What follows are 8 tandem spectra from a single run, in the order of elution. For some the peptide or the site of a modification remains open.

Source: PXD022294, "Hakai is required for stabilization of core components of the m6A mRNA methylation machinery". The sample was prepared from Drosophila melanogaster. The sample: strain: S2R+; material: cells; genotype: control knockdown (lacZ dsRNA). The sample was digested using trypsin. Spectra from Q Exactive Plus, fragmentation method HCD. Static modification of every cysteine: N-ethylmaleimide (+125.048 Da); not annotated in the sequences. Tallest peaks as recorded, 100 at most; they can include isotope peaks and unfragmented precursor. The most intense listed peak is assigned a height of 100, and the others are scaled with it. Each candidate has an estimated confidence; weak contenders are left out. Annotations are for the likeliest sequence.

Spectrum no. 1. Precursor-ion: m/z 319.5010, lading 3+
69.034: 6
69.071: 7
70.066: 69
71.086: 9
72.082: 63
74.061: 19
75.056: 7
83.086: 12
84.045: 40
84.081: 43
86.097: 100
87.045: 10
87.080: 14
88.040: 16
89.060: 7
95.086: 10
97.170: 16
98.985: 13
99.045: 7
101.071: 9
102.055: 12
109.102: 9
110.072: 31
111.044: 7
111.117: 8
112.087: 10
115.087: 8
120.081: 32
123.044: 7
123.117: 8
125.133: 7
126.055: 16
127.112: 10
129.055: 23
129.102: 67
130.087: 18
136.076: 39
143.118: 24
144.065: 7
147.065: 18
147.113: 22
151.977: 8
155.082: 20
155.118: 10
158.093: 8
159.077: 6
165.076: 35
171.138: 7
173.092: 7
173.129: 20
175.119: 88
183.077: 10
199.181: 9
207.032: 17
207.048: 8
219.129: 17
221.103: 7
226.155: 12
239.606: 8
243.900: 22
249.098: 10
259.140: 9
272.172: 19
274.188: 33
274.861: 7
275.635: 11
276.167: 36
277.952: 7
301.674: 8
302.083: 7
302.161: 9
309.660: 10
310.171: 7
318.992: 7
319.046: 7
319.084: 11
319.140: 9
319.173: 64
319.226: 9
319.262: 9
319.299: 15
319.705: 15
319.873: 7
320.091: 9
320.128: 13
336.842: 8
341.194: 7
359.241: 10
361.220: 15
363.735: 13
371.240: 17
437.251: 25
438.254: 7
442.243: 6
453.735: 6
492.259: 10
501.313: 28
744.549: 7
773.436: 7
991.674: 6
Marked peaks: none made
Sequence: unassigned
Measured neutral mass: 955.481 Da

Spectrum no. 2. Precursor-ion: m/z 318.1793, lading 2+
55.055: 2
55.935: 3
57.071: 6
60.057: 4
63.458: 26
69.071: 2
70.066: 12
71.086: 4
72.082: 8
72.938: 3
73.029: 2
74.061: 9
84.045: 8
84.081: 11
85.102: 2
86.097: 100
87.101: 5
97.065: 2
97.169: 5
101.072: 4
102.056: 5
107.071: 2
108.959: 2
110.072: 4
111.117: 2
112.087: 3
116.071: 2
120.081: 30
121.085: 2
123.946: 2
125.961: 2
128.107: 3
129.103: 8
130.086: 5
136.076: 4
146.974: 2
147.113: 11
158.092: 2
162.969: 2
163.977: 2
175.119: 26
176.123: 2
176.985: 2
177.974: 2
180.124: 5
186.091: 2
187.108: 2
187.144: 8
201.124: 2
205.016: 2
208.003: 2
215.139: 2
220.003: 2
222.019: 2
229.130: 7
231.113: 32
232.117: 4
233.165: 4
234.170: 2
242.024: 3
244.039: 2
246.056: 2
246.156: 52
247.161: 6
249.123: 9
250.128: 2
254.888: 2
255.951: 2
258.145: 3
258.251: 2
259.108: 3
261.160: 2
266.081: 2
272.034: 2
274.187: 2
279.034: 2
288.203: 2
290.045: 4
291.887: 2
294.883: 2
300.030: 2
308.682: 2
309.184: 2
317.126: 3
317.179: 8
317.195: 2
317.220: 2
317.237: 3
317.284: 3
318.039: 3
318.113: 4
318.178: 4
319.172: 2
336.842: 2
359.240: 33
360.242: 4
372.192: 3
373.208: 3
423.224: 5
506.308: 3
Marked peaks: none made
Sequence: unassigned
Measured neutral mass: 634.344 Da

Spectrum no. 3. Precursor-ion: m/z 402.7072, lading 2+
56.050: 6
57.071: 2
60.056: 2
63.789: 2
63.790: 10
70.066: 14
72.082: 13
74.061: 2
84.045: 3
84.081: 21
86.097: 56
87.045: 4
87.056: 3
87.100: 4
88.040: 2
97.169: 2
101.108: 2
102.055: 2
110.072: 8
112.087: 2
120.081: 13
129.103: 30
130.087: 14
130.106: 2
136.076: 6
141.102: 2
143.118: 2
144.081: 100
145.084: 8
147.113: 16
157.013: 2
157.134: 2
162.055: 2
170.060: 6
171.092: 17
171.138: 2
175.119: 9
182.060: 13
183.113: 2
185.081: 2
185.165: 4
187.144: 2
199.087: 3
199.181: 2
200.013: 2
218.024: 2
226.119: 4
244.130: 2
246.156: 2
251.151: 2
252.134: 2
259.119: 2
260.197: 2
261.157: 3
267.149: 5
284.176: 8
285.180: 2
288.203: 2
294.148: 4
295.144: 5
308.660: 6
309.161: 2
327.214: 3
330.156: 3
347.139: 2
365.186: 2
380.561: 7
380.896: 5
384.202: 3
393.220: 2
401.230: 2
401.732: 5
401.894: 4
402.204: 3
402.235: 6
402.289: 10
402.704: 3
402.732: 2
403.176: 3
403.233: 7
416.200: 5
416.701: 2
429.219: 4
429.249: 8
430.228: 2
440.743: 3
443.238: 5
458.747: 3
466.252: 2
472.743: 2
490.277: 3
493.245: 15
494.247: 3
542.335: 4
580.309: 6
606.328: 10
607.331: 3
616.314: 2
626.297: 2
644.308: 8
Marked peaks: none made
Sequence: unknown
Measured neutral mass: 803.400 Da

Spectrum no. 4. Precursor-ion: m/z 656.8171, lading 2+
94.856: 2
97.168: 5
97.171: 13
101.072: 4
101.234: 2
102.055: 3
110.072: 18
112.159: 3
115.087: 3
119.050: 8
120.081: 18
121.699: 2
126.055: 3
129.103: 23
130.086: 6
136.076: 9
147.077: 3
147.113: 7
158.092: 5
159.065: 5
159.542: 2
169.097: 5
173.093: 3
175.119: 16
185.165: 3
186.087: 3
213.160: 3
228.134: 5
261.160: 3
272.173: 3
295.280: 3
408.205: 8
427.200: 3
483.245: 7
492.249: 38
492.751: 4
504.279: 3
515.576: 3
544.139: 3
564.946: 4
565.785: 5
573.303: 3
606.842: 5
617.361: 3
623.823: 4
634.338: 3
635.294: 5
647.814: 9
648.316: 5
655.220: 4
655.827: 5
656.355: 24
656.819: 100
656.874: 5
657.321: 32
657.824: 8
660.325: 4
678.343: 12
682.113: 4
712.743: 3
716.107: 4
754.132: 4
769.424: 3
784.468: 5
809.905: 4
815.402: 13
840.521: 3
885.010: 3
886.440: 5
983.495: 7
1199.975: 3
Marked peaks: 175.12: y(1), 678.34: y(6), 815.40: y(7), 408.21: y(7)(2+), 886.44: y(8), 983.50: y(9), 492.25: y(9)(2+), 565.79: y(10)(2+), 427.20: b(4), 635.29: b(6), 158.09: y(1)-NH3, 573.30: y(5)-H2O, 483.25: y(9)-H2O(2+), 647.81: prec-H2O(2+), 656.82: prec(2+), 169.10: int. PA, 101.07: Imm-Q, 102.06: Imm-E, 110.07: Imm-H, 120.08: Imm-F, 492.75: y(9)(2+) isotope, 648.32: prec-H2O(2+) isotope, 657.32: prec(2+) isotope, 657.82: prec(2+) 2nd isotope
Sequence: (pyro)-QAFPAHSESSIR
Confidence: good, 90%
Measured neutral mass: 1311.620 Da

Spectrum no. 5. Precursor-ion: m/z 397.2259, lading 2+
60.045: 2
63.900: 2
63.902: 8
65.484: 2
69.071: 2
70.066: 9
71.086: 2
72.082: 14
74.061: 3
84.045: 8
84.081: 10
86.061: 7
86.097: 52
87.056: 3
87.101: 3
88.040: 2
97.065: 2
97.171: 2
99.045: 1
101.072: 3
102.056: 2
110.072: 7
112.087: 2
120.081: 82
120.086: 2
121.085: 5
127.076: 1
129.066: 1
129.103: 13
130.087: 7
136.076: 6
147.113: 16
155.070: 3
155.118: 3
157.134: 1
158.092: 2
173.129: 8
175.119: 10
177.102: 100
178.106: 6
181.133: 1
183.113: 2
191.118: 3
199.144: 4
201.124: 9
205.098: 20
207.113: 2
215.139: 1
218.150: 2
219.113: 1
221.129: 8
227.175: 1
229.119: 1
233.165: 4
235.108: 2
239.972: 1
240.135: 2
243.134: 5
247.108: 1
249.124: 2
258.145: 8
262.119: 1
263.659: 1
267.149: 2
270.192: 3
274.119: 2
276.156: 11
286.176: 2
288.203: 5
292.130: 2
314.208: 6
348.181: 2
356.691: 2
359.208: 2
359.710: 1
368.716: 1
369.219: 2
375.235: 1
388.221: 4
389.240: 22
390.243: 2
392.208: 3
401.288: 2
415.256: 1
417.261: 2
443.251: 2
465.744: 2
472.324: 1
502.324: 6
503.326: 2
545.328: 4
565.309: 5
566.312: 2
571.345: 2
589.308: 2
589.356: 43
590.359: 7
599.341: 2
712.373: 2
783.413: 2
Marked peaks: 147.11: y(1), 276.16: y(2), 389.24: y(3), 502.32: y(4), 589.36: y(5), 368.72: y(6)(2+), 205.10: b(2), 292.13: b(3), 129.10: y(1)-H2O, 130.09: y(1)-NH3, 258.15: y(2)-H2O, 571.35: y(5)-H2O, 286.18: y(5)-H2O(2+), 274.12: b(3)-H2O, 177.10: a(2), 388.22: prec-H2O(2+), 173.13: int. SI-CO, 183.11: int. SI-H2O, 201.12: int. SI, 207.11: int. FS-CO, 215.14: int. LE-CO, 227.18: int. IL, 235.11: int. FS, 243.13: int. LE, 314.21: int. SIL, 443.25: int. SILE, 60.05: Imm-S, 84.05: Imm-E-H2O, 84.08: Imm-K-NH3, 86.10: Imm-L/I, 102.06: Imm-E, 120.08: Imm-F, 87.10: Imm-L/I isotope, 121.09: Imm-F isotope, 178.11: a(2) isotope, 390.24: y(3) isotope, 503.33: y(4) isotope, 590.36: y(5) isotope
Sequence: GFSILEK
Confidence: good, 95%
Measured neutral mass: 792.437 Da

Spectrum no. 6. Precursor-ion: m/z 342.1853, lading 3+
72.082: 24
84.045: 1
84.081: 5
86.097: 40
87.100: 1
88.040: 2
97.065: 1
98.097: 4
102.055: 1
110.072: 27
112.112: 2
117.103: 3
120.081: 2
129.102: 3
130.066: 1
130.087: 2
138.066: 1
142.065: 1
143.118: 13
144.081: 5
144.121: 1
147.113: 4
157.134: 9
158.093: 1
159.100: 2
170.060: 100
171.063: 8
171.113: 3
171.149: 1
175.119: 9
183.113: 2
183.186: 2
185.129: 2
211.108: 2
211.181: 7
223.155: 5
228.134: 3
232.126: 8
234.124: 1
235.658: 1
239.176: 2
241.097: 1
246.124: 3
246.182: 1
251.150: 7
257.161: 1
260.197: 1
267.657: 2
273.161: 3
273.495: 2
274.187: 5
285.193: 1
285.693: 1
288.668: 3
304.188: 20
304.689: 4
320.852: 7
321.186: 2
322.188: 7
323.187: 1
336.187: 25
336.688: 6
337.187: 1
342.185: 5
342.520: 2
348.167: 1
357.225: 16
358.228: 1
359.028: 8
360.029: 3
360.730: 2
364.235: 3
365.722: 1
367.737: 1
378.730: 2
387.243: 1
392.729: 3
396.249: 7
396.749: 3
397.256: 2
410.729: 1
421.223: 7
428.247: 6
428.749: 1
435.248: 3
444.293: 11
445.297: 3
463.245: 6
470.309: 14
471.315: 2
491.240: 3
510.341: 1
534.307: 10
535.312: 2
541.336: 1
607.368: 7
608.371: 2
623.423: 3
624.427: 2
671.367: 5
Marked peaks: none made
Sequence: not identified
Measured neutral mass: 1023.534 Da

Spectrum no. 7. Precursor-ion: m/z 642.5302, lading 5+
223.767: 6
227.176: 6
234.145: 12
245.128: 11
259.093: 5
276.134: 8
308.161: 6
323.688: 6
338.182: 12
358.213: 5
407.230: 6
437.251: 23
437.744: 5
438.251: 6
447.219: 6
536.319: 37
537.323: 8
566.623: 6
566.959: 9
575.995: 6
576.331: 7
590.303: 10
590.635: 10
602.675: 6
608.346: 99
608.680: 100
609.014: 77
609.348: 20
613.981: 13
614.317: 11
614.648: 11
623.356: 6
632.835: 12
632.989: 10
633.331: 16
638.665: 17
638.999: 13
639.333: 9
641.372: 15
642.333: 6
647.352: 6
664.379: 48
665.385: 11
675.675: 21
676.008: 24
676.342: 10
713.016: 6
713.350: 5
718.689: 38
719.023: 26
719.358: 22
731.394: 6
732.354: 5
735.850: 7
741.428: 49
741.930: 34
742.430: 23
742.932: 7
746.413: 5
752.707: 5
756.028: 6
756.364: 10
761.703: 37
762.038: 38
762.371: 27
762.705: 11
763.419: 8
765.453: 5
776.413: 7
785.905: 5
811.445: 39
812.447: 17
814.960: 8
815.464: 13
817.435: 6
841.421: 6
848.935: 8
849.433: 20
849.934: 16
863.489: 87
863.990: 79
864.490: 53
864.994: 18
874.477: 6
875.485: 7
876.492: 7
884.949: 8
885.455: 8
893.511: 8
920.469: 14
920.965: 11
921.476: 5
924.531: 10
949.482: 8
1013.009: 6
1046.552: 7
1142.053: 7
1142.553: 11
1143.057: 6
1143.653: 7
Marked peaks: none made
Sequence: unknown
Measured neutral mass: 3207.615 Da

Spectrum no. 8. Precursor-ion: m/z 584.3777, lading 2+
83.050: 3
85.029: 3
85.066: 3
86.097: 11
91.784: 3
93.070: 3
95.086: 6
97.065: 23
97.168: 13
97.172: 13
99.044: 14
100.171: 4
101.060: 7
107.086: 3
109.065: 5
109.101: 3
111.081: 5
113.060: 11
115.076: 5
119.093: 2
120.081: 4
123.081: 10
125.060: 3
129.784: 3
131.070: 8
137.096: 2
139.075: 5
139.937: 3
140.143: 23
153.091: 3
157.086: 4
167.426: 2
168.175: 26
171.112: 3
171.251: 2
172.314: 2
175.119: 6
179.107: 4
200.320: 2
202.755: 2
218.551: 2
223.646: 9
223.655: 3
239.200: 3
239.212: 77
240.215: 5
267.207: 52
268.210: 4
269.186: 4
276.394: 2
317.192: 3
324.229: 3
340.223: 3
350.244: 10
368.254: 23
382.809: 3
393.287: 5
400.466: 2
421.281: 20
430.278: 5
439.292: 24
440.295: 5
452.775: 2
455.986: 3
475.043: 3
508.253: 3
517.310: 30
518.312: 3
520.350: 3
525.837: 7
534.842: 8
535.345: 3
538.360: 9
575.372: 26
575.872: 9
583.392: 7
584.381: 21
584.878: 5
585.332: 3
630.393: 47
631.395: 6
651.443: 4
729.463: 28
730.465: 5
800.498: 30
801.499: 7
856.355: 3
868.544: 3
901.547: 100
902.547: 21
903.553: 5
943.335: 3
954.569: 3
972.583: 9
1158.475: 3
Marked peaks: none made
Sequence: no confident match
Measured neutral mass: 1166.741 Da